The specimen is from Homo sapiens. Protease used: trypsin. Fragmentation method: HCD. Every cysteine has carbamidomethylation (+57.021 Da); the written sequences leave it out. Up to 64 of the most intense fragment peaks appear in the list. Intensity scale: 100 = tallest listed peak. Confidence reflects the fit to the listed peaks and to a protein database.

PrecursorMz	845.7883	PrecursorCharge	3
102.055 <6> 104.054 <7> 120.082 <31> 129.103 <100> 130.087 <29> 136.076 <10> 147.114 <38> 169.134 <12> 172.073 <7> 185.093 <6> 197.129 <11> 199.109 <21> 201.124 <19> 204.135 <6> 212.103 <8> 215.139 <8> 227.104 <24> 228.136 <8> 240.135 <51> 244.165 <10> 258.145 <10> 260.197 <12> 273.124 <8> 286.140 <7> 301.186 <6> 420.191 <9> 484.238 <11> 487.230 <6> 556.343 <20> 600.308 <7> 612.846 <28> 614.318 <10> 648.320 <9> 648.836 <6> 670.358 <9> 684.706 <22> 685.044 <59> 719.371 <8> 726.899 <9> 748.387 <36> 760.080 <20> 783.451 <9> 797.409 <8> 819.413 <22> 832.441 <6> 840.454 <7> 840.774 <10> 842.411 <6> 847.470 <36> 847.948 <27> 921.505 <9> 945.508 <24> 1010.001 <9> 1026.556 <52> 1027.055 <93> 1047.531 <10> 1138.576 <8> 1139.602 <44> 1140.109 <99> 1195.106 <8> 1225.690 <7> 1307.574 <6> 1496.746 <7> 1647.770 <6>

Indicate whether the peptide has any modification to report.
Nope.

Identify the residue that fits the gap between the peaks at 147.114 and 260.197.
Here the gap is 113.083, a match for leucine or isoleucine (L/I) with its residue mass of 113.084.

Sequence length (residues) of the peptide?
It contains 22 residues.

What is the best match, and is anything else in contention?
KEPEPNFQLLDNPARVMPAQLK
Chance of being right: 0.99
Lower-ranked matches: none

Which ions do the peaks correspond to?
129.10 -> y1-H2O+ | 1140.11 -> y20++ iso1 | 1027.06 -> y18++ iso1 | 1026.56 -> y18++ | 240.14 -> b2-H2O+ | 1139.60 -> y20++ | 147.11 -> y1+ | 847.47 -> y15++ | 120.08 -> imm F | 130.09 -> y1-NH3+ | 612.85 -> y11++ | 556.34 -> y5+ | 260.20 -> y2+ | 484.24 -> b4+ | 258.15 -> b2+ | 670.36 -> y12++ | 783.45 -> y14++ | 726.90 -> y13++ | 1138.58 -> b20++ | 797.41 -> b14++ | 1195.11 -> b21++ | 104.05 -> imm M | 102.06 -> imm E | 842.41 -> b7+ | 487.23 -> PNFQ internal

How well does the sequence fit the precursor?
Error in ppm: +4.5 (calculated m/z 845.7845).

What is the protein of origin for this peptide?
26S proteasome non-ATPase regulatory subunit 1 (PSMD1, Q99460), residues 869 to 890.